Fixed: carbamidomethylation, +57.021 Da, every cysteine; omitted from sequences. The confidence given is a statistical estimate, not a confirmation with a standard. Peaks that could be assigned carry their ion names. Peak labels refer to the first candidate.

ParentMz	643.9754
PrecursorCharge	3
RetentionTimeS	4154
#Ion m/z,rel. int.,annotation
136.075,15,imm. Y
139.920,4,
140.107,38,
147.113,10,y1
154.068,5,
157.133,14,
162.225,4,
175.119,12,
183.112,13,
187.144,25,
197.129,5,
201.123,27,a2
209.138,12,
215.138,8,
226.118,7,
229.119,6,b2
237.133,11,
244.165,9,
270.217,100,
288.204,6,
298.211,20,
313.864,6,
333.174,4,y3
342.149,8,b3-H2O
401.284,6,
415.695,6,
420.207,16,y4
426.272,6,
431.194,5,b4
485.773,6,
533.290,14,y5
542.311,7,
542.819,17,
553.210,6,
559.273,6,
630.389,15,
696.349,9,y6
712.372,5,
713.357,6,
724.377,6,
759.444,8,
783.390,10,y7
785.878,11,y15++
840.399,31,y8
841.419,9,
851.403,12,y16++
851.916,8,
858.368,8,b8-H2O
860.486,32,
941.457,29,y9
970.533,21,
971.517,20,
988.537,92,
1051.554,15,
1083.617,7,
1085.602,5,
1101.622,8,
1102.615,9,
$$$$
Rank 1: EVMADKDSLTGSYLSGEK (0.99)
Modifications: none; Monoisotopic mass: 1928.9037 Da; Matched intensity: 26%; Bond coverage: 11 of 17; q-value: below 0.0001; Protein's organism: Bacillus atrophaeus; Order taken from the database: E1-V2, D5-L9, G16-E17

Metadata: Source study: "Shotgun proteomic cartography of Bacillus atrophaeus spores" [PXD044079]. The sample was taken from Bacillus atrophaeus ATCC 9372. The proteins had been digested by trypsin. Analysis was carried out on Q Exactive HF.